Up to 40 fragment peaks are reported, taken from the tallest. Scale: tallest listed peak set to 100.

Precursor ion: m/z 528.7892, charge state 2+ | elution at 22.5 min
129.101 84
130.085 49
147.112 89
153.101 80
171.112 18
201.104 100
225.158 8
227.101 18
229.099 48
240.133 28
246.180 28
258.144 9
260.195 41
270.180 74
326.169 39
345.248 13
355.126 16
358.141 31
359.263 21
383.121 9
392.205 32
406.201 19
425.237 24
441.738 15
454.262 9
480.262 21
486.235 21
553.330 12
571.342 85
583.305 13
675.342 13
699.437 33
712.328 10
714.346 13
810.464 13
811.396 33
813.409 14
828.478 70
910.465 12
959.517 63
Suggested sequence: PMEKPEVVK [99%]
Formula: C47H81N11O14S; Calculated monoisotopic mass: 1055.5685 Da; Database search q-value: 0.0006; Observed mass: 1055.564 Da; Specificity: one end was not made by the enzyme; Order not fixed by the main ion series: P5-E6
Fragment matches: a2 201.104, y1 147.112, y5 571.342, y1-H2O 129.101, y7 828.478, y8 959.517, y1-NH3 130.085, b2 229.099, PEV internal 326.169, b7 811.396, y6 699.437, b3 358.141, y2 246.180, EK-H2O internal 240.133, PEVV internal 425.237, b4 486.235, y8 2+ 480.262, b7 2+ 406.201, PE internal 227.101, y7-H2O 810.464, y3 345.248, b8 910.465, y5-H2O 553.330, b6 712.328, EK internal 258.144, KPEV internal 454.262

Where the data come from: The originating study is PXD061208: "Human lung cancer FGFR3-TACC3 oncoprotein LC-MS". Sample organism: Homo sapiens. Digestion was done with trypsin. Tandem mass spectra were obtained on Orbitrap Exploris 480 by means of HCD fragmentation.